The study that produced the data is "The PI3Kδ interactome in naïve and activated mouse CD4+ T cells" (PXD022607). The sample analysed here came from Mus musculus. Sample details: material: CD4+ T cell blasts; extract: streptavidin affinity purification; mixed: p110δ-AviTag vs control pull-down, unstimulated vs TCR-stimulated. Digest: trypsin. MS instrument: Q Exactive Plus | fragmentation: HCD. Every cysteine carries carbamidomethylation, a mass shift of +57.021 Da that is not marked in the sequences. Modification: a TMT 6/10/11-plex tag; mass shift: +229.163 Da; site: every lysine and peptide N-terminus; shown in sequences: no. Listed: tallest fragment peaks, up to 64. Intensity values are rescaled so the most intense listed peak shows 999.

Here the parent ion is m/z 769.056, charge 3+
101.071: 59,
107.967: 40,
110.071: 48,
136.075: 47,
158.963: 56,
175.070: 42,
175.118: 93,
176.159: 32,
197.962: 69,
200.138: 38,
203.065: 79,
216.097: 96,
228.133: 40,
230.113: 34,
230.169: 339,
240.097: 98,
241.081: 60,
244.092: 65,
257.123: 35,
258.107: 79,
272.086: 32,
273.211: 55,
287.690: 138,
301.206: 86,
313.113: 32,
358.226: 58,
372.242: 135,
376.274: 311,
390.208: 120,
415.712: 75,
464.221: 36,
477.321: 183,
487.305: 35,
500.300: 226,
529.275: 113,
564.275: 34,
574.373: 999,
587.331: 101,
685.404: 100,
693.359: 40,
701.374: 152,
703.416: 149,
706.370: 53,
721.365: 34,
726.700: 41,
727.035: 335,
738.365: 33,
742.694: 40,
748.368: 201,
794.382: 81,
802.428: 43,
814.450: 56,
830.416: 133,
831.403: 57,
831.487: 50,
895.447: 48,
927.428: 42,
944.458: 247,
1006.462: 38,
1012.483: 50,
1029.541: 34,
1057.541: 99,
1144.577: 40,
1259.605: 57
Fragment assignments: imm. Q 101.071, internal SD-CO 175.070, internal NL-CO 200.138, internal SD 203.065, internal QS 216.097, internal NL 228.133, internal QE-CO 230.113, intact tag 230.169, internal QE-H2O 240.097, internal NE 244.092, internal QQ 257.123, internal QE 258.107, a1 273.211, y3(2+) 287.690, b1 301.206, b2 372.242, y1 376.274, y2 477.321, b3 500.300, y3 574.373, b4 587.331, y4-H2O 685.404, b5 701.374, y4 703.416, y12-NH3(2+) 794.382, y5-NH3 814.450, b6 830.416, b7-NH3 927.428, b7 944.458, y7-NH3 1029.541, b8 1057.541, b9 1144.577, b10 1259.605
Leading candidate: AAQSNENLSDSQQEPTK
Probability: 99%
Competing matches: none close
Modified residues: only the fixed ones
Elemental formula: C89[13C]8H159N25[15N]2O37
Calculated monoisotopic mass: 2304.1599 Da
Share of listed intensity explained: 68%
Taxon: Mus musculus
Precursor neutral mass: 2304.146 Da
Order taken from the database: S11-Q13